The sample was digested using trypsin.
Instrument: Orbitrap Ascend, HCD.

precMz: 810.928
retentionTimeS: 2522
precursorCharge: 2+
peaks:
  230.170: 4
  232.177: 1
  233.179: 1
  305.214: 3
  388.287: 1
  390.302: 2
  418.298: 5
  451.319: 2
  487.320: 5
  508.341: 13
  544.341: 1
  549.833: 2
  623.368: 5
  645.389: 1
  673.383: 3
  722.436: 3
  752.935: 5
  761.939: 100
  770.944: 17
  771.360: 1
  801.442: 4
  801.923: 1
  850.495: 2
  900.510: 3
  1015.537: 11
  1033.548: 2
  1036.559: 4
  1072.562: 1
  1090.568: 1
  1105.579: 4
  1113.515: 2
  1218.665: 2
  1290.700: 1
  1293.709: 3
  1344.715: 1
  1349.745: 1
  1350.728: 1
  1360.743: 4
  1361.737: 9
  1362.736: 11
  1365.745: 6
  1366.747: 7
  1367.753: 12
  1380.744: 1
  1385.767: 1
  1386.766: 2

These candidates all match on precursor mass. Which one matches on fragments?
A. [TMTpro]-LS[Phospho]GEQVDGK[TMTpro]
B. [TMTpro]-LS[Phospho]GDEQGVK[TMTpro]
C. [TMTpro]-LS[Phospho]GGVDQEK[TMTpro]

Candidate A, [TMTpro]-LS[Phospho]GEQVDGK[TMTpro].

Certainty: confident, 99%
Identified fragments:
- tag ion, 305.214
- a1, 390.302
- b1, 418.298
- y1, 451.319
- b2-H3PO4, 487.320
- y2, 508.341
- b3-H3PO4, 544.341
- y3, 623.368
- b4-H3PO4, 673.383
- y4, 722.436
- parent-H3PO4^2, 761.939
- b4, 771.360
- b5-H3PO4, 801.442
- parent-H2O^2, 801.923
- y5, 850.495
- b6-H3PO4, 900.510
- b7-H3PO4, 1015.537
- y7, 1036.559
- b8-H3PO4, 1072.562
- y8-H3PO4, 1105.579
- b7, 1113.515